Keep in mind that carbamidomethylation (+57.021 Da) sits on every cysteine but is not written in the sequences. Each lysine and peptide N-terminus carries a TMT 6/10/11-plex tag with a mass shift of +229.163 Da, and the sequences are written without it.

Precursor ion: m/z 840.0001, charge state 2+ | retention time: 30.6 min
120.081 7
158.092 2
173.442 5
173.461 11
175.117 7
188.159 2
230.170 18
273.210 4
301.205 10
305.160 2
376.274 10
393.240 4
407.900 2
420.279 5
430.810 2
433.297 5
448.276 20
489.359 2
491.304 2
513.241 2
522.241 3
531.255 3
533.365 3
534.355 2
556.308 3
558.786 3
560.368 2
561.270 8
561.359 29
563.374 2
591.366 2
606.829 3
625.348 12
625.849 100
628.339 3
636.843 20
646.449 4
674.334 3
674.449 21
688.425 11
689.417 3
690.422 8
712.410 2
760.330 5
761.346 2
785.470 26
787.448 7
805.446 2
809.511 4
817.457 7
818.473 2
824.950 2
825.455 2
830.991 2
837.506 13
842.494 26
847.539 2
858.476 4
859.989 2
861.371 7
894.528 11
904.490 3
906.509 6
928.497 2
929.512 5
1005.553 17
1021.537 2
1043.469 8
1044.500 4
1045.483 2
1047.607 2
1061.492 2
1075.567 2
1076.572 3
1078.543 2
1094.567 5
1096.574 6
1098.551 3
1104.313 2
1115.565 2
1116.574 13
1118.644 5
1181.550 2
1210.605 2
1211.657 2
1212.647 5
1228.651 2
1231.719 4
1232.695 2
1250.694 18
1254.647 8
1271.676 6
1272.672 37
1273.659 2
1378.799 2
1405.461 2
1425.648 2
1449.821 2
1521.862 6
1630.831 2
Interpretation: AFLLYGPPGTGK
Certainty: 0.99
Chemical formula: C75[13C]8H129N15[15N]2O19
Backbone bonds with an ion: 10 of 11
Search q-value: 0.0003
Protein: Protein SUPPRESSOR OF K(+) TRANSPORT GROWTH DEFECT 1 (SKD1, Q9ZNT0)
Residues: 167-178
Species: Arabidopsis thaliana
Order taken from the database: G9-T10
Matched peaks:
* 120.081 = imm(F)
* 230.170 = tag ion
* 273.210 = a1
* 301.205 = b1
* 376.274 = y1
* 393.240 = y6(2+)
* 420.279 = a2
* 433.297 = y2
* 448.276 = b2
* 533.365 = a3
* 561.359 = b3
* 591.366 = y4
* 646.449 = a4
* 674.449 = b4
* 688.425 = y5
* 785.470 = y6
* 809.511 = a5
* 825.455 = y7-17
* 830.991 = precursor-18(2+)
* 837.506 = b5
* 842.494 = y7
* 894.528 = b6
* 1005.553 = y8
* 1118.644 = y9
* 1231.719 = y10
* 1378.799 = y11
Probably co-isolated: ADDGGDTVTFMFESPTQDK [z=3] - y2 491.304, b6 760.330, y5 817.457, y6 904.490, b9 1061.492

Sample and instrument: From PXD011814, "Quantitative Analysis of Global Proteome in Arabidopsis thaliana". Taxonomy: Arabidopsis thaliana. Sample details: material: seedling. Protease for the digest: trypsin. Mass spectrometer: Q Exactive. Fragmentation method: HCD.